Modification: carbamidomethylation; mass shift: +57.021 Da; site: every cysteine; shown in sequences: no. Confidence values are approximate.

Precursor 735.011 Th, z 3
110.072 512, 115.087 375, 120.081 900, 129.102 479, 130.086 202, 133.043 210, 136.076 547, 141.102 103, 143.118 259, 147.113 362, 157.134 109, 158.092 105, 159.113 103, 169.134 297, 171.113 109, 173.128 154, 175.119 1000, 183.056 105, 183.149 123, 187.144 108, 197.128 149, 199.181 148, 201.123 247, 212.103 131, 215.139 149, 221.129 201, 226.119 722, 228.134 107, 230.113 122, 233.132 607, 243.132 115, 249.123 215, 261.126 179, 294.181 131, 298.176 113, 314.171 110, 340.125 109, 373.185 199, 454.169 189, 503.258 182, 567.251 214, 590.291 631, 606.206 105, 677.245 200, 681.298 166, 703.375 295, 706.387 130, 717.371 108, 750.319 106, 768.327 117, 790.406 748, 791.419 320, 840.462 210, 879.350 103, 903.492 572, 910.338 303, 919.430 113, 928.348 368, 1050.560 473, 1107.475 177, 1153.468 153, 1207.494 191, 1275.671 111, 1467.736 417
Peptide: SDHNLNSCPQFLSLSVNDR (prob. 99%)
Modified residues: only the fixed ones | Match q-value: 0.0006
Peak labels:
* 175.119 = y1
* 120.081 = imm F
* 790.406 = y7
* 226.119 = internal-PQ
* 590.291 = y5
* 903.492 = y8
* 110.072 = imm H
* 1050.560 = y9
* 703.375 = y6
* 201.123 = internal-LS
* 567.251 = b5
* 133.043 = imm C(cam)
* 373.185 = internal-PQF
* 454.169 = b4
* 503.258 = y4
* 681.298 = b6
* 173.128 = internal-LS-28
* 1153.468 = b10
* 768.327 = b7
* 1275.671 = y11
* 340.125 = b3
* 228.134 = internal-NL
* 750.319 = b7-18
* 158.092 = y1-17

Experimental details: The study covers Spodoptera frugiperda and Trichoplusia ni. Sample conditions: strain: Sf21; material: cells; extract: tryptic peptides, high pH reversed-phase prefractionated; method: MaxQuant Andromeda peak list, HCD FTMS. Enzymatic digestion was performed using trypsin. Fragment m/z values are singly charged equivalents where a charge could be assigned, and as recorded otherwise.